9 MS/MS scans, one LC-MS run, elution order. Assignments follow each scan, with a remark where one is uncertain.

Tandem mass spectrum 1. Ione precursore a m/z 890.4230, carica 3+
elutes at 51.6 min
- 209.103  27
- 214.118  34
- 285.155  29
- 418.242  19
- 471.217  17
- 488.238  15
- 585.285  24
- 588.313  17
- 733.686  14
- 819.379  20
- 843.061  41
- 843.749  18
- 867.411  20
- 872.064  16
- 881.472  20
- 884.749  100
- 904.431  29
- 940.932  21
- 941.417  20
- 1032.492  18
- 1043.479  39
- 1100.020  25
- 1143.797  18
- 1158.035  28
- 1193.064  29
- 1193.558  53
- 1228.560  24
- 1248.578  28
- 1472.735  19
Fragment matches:
214.118  b(3)+
285.155  b(4)+
418.242  y(3)+
471.217  b(6)+
585.285  y(9)++
819.379  b(17)++
843.061  y(23)+++
884.749  prec-NH3+++
904.431  y(7)+
940.932  b(19)++
1032.492  y(8)+
1043.479  y(18)++
1100.020  y(19)++
1193.064  y(21)++
1193.558  y(21)++ M+1
1228.560  y(22)++
Possible peptides:
1. AAAAADLANRSGESNTHQDIEEKDR - 90%
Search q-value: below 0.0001

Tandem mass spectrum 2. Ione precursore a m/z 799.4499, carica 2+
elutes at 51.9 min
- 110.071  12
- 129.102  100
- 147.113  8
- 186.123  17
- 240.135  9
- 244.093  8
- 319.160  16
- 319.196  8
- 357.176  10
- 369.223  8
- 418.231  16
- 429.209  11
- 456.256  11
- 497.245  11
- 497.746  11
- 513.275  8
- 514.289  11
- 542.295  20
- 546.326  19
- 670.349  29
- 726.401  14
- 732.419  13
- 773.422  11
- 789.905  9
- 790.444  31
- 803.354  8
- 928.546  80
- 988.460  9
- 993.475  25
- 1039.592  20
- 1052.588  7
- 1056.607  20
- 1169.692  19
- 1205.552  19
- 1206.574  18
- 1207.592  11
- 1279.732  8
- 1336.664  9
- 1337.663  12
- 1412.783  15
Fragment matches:
129.102  y(1)-H2O+
147.113  y(1)+
186.123  b(2)+
244.093  internal-GGE
319.160  y(3)+
357.176  internal-GGEI
418.231  y(4)+
429.209  b(5)+
456.256  y(9)-NH3++
542.295  b(6)+
546.326  y(5)+
670.349  b(7)+
726.401  b(15)++
732.419  y(7)+
790.444  prec-H2O++
928.546  y(9)+
1039.592  y(10)-NH3+
1052.588  b(11)+
1056.607  y(10)+
1169.692  y(11)+
1279.732  b(13)+
1412.783  y(14)+
Possible peptides:
1. GKGGEIQPVSVKVGDK - 99%
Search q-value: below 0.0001
Protein match: 10 kDa heat shock protein, mitochondrial (HSPE1, P61604)
Further peaks fit a co-eluting peptide: SSDEQKQQPPNSFSQQHSETQGAEKPDPESSHSPPR [z=5] - y(3)+ 369.223, b(7)+ 803.354, y(9)+ 993.475, y(11)+ 1205.552

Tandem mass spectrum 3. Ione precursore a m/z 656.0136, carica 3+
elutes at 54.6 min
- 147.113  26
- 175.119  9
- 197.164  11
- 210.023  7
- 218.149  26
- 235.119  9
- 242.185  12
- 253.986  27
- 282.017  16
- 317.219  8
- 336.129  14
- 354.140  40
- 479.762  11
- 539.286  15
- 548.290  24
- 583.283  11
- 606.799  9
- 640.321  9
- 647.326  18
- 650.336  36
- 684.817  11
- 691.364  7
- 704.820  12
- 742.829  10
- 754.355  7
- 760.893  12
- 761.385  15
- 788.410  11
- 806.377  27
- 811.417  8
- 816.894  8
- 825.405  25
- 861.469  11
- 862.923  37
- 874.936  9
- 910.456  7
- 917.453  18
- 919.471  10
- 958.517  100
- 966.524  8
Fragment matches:
147.113  y(1)+
218.149  y(2)+
242.185  b(2)+
317.219  y(3)+
583.283  y(10)-NH3++
647.326  b(11)++
650.336  prec-NH3+++
684.817  y(12)++
760.893  b(13)++
788.410  y(7)+
806.377  y(14)++
816.894  b(14)-NH3++
825.405  b(14)++
862.923  y(15)++
874.936  b(15)++
910.456  b(16)++
917.453  y(8)+
919.471  y(16)++
Possible peptides:
1. KIIKDGEQHEDLNEVAK - 99%
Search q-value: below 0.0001

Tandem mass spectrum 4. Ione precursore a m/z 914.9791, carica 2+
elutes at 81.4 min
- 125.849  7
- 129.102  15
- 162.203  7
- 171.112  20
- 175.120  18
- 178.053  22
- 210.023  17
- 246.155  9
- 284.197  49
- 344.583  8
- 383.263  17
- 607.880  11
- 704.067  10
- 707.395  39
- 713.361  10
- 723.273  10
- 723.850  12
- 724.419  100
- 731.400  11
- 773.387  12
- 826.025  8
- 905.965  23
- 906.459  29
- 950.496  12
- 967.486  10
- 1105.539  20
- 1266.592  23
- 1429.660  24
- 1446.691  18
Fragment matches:
171.112  b(2)+
175.120  y(1)+
246.155  y(2)+
284.197  b(3)+
383.263  b(4)+
707.395  y(7)-NH3+
723.850  y(13)++
724.419  y(7)+
731.400  b(7)+
773.387  y(14)++
905.965  prec-H2O++
906.459  prec-NH3++
950.496  y(9)-NH3+
1105.539  b(10)+
1266.592  y(12)-NH3+
1429.660  y(13)-NH3+
1446.691  y(13)+
Possible peptides:
1. VALVYGQMNEPPGARAR - 90%
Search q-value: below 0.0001

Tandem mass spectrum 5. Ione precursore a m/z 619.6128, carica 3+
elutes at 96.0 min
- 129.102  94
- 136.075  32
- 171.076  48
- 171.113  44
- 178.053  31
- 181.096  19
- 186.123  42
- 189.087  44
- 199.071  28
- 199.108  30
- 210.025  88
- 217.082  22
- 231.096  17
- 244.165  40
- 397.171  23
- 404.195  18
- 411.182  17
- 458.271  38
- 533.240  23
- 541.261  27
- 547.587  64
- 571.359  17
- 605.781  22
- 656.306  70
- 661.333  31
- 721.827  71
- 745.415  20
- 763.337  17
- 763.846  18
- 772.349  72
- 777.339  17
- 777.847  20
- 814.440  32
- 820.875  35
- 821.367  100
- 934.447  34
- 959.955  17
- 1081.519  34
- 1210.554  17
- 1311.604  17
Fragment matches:
129.102  y(1)-H2O+
171.113  internal-PT-CO
181.096  internal-PT-H2O
189.087  a(2)+
199.071  b(2)-H2O+
199.108  internal-PT
217.082  b(2)+
231.096  internal-TE
244.165  y(2)+
397.171  b(4)-H2O+
404.195  y(3)+
411.182  y(6)++
533.240  y(4)+
541.261  y(8)++
547.587  y(13)+++
605.781  y(9)++
656.306  y(10)++
661.333  y(5)+
721.827  y(11)++
772.349  y(12)++
820.875  y(13)++
821.367  y(6)+
934.447  y(7)+
1081.519  y(8)+
1210.554  y(9)+
1311.604  y(10)+
Possible peptides:
1. ESPTMTEFLC[Carbamidomethyl]KEC[Carbamidomethyl]PK - 99%
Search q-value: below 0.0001
Protein match: 1-acyl-sn-glycerol-3-phosphate acyltransferase epsilon (AGPAT5, Q9NUQ2)

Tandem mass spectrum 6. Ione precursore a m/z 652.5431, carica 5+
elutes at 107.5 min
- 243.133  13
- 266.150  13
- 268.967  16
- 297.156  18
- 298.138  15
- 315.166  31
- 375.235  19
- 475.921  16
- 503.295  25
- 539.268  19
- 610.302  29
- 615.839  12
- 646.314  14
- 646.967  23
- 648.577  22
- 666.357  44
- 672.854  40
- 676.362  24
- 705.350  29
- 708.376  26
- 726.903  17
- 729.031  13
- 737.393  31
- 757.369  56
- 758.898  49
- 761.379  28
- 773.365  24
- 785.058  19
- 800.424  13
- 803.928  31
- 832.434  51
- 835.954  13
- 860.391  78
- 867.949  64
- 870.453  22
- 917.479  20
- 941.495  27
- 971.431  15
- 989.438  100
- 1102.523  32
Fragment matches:
672.854  y(12)++
708.376  y(13)++
726.903  y(14)-CH4SO++
758.898  y(14)++
832.434  y(15)++
835.954  y(16)-CH4SO++
867.949  y(16)++
917.479  y(17)++
Possible peptides:
1. VLENAEGARTTPSVVAFTADGERLVGM[Oxidation]PAKR - 60%
2. none of these - 40%
Further peaks fit a co-eluting peptide: NSLESYAFNMK [z=2] - b(3)+ 315.166, y(4)+ 539.268, y(5)+ 610.302, y(6)+ 773.365, y(7)+ 860.391, y(8)+ 989.438, y(9)+ 1102.523

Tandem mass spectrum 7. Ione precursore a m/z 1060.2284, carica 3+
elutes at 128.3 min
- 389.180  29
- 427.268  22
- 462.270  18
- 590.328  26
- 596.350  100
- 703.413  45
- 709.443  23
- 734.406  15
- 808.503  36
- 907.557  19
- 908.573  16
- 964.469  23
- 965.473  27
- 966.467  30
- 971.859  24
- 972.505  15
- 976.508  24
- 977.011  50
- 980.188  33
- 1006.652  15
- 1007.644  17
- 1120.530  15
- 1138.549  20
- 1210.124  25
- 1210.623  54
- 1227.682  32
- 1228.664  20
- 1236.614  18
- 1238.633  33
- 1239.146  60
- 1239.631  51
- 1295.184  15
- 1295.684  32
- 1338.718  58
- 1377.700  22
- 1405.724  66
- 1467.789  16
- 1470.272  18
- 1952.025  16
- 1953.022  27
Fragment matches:
427.268  b(5)+
462.270  internal-KGYL
590.328  b(6)+
596.350  y(6)+
703.413  b(7)+
709.443  y(7)+
808.503  y(8)+
907.557  y(9)+
976.508  y(18)++
977.011  y(18)++ M+1
1006.652  y(10)+
1210.124  y(22)++
1210.623  b(12)-NH3+
1227.682  b(12)+
1238.633  y(23)++
1295.184  y(24)++
1295.684  y(24)++ M+1
1338.718  y(13)+
1952.025  y(18)+
1953.022  y(18)+ M+1
Possible peptides:
1. AAVKGYLGPEQLPDC[Carbamidomethyl]LKGC[Carbamidomethyl]DVVVIPAGVPR - 90%
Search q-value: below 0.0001
Protein match: Malate dehydrogenase, mitochondrial (MDH2, P40926)

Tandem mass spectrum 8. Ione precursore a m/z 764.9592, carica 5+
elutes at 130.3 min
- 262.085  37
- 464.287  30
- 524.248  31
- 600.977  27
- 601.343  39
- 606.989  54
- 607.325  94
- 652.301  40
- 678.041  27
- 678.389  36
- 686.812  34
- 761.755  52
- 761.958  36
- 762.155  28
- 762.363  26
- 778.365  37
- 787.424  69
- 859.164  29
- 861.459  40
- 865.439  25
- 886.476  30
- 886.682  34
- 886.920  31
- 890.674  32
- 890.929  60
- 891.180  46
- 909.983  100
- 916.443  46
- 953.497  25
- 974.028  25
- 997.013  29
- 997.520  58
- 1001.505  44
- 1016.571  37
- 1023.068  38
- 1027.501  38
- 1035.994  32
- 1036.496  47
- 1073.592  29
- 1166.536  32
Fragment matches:
262.085  b(2)+
464.287  y(4)+
601.343  y(5)+
652.301  b(11)++
686.812  b(12)-H2O++
787.424  y(6)+
886.476  y(7)+
997.520  y(8)-NH3+
1035.994  y(17)++
1036.496  b(19)-H2O++
1166.536  y(20)++
Possible peptides:
1. C[Carbamidomethyl]TQEEARSLVESVSSSPNKESNEEEQVWHFLGK - 90%
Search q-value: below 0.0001
Protein match: Inorganic pyrophosphatase 2, mitochondrial (PPA2, Q9H2U2)

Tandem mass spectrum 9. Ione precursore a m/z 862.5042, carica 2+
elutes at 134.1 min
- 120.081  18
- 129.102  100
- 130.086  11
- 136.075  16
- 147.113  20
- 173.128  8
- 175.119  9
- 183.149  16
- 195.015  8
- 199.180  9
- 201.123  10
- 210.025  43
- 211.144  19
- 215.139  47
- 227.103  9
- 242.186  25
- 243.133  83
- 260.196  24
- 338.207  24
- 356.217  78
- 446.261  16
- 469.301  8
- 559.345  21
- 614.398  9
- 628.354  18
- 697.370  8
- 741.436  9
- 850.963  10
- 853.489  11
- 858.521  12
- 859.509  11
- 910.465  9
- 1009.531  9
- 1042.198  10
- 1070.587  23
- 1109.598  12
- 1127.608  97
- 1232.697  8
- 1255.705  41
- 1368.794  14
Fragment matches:
129.102  y(1)-H2O+
130.086  y(1)-NH3+
147.113  y(1)+
215.139  a(2)+
242.186  y(2)-H2O+
243.133  b(2)+
260.196  y(2)+
338.207  b(3)-H2O+
356.217  b(3)+
446.261  y(4)+
469.301  b(4)+
559.345  y(5)+
628.354  y(11)++
741.436  y(13)++
853.489  prec-H2O++
1070.587  y(9)+
1109.598  y(10)-H2O+
1127.608  y(10)+
1255.705  y(11)+
1368.794  y(12)+
Possible peptides:
1. EILLKGPDWILGEIK - 99%
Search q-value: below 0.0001
Protein match: NADH dehydrogenase [ubiquinone] flavoprotein 1, mitochondrial (NDUFV1, P49821)

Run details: Species listed for the study: Homo sapiens and Mus musculus. Protease used: trypsin. What were the spectra measured on? Q Exactive.